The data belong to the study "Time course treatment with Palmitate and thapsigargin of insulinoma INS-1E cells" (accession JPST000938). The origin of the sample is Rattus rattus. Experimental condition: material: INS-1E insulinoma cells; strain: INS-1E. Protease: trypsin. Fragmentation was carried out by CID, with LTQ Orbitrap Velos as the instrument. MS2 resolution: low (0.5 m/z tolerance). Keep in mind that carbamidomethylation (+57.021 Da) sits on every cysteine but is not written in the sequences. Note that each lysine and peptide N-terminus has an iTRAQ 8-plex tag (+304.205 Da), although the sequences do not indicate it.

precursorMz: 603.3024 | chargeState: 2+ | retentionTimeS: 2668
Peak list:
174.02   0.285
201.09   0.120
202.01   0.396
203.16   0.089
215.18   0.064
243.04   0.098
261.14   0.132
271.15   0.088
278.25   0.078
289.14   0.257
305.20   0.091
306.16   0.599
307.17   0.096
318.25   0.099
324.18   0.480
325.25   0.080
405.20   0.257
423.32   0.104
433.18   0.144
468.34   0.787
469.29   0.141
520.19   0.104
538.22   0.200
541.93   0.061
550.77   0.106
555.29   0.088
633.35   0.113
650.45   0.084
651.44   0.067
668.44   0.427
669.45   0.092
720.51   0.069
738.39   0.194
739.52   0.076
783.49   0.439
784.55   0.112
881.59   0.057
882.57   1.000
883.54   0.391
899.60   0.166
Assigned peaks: 324.18 = y2+ +W(diox)S, 423.32 = y3+ +V, 538.22 = y4+ +D, 738.39 = y6+ +SL, 468.34 = b1+ +Y, 555.29 = b2+ +S, 668.44 = b3+ +L, 783.49 = b4+ +D, 882.57 = b5+ +V, 306.16 = y2-H2O+, 405.20 = y3-H2O+, 633.35 = y5-H2O+, 720.51 = y6-H2O+, 650.45 = b3-H2O+, 469.29 = b1+ 13C, 669.45 = b3+ 13C, 739.52 = y6+ 13C, 784.55 = b4+ 13C, 883.54 = b5+ 13C
Rank 1: YSLDVW(diox)S
Assignment confidence: probable
Chemical formula: C48[13C]7H80N11[15N]O18; Error: -1.3 ppm; Bond coverage: 5 of 6; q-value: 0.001; Precursor neutral mass: 1204.590 Da; Order not shown by the fragments: W6-S7